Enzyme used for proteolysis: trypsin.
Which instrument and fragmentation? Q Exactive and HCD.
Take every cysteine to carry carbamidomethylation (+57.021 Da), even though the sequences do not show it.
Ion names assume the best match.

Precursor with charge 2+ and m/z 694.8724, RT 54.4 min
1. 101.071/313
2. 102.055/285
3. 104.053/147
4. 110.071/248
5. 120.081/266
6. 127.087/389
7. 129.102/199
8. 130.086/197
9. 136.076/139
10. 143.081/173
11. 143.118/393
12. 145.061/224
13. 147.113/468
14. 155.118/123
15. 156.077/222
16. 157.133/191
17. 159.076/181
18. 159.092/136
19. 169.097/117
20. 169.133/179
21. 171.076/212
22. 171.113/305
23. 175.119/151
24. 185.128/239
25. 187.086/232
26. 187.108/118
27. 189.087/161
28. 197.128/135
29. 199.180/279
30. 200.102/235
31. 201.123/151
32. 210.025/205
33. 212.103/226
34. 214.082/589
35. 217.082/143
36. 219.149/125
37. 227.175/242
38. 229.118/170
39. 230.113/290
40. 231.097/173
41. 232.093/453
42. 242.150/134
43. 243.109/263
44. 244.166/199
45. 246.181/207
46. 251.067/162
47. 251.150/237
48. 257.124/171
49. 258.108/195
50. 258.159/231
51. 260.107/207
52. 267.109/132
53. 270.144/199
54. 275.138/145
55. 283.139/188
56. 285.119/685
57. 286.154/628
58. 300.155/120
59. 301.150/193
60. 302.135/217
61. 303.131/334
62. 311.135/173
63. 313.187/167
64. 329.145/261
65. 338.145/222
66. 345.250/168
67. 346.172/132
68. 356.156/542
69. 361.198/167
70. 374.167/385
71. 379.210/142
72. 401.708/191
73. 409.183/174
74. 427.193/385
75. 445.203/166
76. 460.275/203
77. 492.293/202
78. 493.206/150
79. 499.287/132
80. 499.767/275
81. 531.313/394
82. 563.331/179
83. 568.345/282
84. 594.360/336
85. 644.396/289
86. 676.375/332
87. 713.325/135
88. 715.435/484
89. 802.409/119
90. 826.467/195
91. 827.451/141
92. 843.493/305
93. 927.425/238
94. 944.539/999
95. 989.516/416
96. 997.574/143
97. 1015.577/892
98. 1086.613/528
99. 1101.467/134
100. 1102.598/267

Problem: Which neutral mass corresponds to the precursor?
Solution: 1387.730 Da, where the mass equals 2 times (m/z − 1.00728).

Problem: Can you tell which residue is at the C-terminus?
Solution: K (lysine).

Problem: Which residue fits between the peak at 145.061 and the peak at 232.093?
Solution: The step is 87.032; serine (S) has residue mass 87.032 and matches it.

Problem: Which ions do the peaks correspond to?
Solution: {"101.071": "immonium Q", "129.102": "y1-H2O", "130.086": "y1-NH3", "145.061": "b2", "147.113": "y1", "212.103": "SAA-H2O internal", "214.082": "b3-H2O", "230.113": "SAA internal", "232.093": "b3", "246.181": "y2", "283.139": "ATQ-H2O internal", "285.119": "b4-H2O", "300.155": "IAD internal", "301.150": "ATQ internal", "303.131": "b4", "313.187": "QAI internal", "345.250": "y3", "346.172": "a5", "356.156": "b5-H2O", "374.167": "b5", "427.193": "b6-H2O", "445.203": "b6", "460.275": "y4", "499.287": "y10-H2O(2+)", "531.313": "y5", "644.396": "y6", "715.435": "y7", "826.467": "y8-NH3", "843.493": "y8", "944.539": "y9", "997.574": "y10-H2O", "1015.577": "y10", "1086.613": "y11"}

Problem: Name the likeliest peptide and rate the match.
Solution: SGSAAATQAIADVVK
Confidence: 99%
Close rivals: nothing close

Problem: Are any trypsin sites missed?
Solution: Count: 0.

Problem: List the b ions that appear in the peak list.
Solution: b2, b3, b4, b5 and b6.

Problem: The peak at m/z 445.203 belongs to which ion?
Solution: The peak at m/z 445.203 belongs to b6, i.e. the first 6 residues (SGSAAA), charge 1+.

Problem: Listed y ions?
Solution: y1, y2, y3, y4, y5, y6, y7, y8, y9, y10 and y11.